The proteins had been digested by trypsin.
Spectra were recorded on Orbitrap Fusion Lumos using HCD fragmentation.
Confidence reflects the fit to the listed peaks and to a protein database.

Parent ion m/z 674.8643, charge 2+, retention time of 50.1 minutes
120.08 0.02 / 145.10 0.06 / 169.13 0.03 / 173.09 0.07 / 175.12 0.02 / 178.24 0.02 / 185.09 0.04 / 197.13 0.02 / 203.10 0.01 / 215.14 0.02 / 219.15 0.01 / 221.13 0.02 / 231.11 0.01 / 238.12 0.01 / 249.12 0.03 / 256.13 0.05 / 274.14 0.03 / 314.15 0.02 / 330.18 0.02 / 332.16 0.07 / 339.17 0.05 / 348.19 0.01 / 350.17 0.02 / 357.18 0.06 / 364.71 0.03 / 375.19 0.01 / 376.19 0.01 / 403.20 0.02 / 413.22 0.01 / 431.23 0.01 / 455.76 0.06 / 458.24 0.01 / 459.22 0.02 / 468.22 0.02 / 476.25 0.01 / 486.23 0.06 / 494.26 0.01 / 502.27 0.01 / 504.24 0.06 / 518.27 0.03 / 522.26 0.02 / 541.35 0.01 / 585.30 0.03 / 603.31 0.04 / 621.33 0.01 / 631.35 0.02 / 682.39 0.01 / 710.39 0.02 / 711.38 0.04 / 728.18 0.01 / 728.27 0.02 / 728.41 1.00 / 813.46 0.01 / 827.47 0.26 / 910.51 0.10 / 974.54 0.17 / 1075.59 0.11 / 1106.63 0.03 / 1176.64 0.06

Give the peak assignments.
y(1) +R = 175.12, y(5) = 518.27, y(6) +L = 631.35, y(7) +P = 728.41, y(7)++ = 364.71, y(8) +V = 827.47, y(9) +F = 974.54, y(10) +T = 1075.59, y(11) +T = 1176.64, b(2) +TA = 173.09, b(3) +T = 274.14, b(4) +T = 375.19, b(5) +F = 522.26, b(6) +V = 621.33, y(3)-NH3 = 330.18, y(7)-H2O = 710.39, y(7)-NH3 = 711.38, b(3)-H2O = 256.13, b(4)-H2O = 357.18, b(5)-H2O = 504.24, b(6)-H2O = 603.31, a(2) = 145.10, VP-CO internal = 169.13, TT-H2O internal = 185.09, VP internal = 197.13, TT internal = 203.10, TF-CO internal = 221.13, TF-H2O internal = 231.11, TF internal = 249.12, TTF-H2O internal = 332.16, TFV internal = 348.19, TTF internal = 350.17, imm F = 120.08

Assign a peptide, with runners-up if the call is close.
TATTFVPLGNATR, 99%
Likely also present: EIPVPGSQPGIVR [z=2] - y(5) = 541.35, y(8) = 813.46, y(9) = 910.51, y(11) = 1106.63